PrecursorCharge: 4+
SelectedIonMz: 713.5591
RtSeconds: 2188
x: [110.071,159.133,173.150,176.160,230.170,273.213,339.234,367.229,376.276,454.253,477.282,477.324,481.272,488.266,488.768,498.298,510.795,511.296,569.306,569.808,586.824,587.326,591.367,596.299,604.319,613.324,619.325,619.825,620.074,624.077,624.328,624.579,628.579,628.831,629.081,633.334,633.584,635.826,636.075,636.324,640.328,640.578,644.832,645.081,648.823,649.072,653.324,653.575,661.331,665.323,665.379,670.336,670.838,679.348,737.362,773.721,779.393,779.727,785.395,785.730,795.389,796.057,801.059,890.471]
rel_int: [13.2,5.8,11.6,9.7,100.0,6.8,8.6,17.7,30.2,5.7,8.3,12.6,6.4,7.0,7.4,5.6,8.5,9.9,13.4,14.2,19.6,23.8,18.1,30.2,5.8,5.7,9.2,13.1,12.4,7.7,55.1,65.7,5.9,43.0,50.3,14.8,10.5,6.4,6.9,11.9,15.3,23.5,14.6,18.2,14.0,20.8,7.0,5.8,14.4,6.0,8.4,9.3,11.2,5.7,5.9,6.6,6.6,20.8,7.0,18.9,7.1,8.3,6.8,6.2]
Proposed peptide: (tmt)-HNDK(tmt)S(ph)DS(ph)DM(ox)S(ph)IC(cam)RNTK(tmt)
Certainty: 0.95
Alternative assignments: nothing close
Mods: a TMT 6/10/11-plex tag on the N-terminus, a TMT 6/10/11-plex tag on K4, phosphorylation on S5, phosphorylation on S7, oxidation on M9, phosphorylation on S10, carbamidomethylation on C12 and a TMT 6/10/11-plex tag on K16; Elemental formula: C97[13C]12H185N29[15N]3O46P3S2; Calculated mass: 2850.2089 Da; Precursor mass error: -0.5 ppm; Bonds covered: 9 of 15; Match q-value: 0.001; From protein: Pre-mRNA-splicing factor CWC26, putative (PF3D7_1246600, Q8I4W6); Observed mass: 2850.207 Da; Residues whose order the peaks leave open: S5-S10, C12-R13
Peak identities:
  110.071 H immonium
  230.170 tag ion
  339.234 a1
  367.229 b1
  376.276 y1
  454.253 y5++
  477.282 b4++
  477.324 y2
  481.272 b2
  510.795 y6++
  511.296 y6++ M+1
  569.306 b6-H3PO4++
  569.808 b6-H3PO4++ M+1
  591.367 y3
  596.299 b3
  890.471 y5-NH3

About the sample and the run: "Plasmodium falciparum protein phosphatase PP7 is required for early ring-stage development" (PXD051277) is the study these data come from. The sample under study is from Plasmodium falciparum 3D7. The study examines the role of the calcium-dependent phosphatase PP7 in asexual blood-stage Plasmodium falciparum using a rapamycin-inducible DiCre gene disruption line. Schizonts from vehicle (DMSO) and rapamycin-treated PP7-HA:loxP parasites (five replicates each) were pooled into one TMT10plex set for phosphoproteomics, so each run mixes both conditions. Sample conditions: strain: 3D7 DiCre PP7-HA:loxP; material: schizonts (saponin-lysed parasite pellet); medium: RPMI 1640 with Albumax II in human erythrocytes; extract: SMOAC phosphopeptide enrichment, basic reversed-phase fractionation; tmt channels: vehicle (DMSO) vs rapamycin-induced PP7 disruption, 5 each; fraction: fraction 4. Protease used: trypsin. Peptides were fragmented with HCD and the spectra were recorded on Orbitrap Eclipse.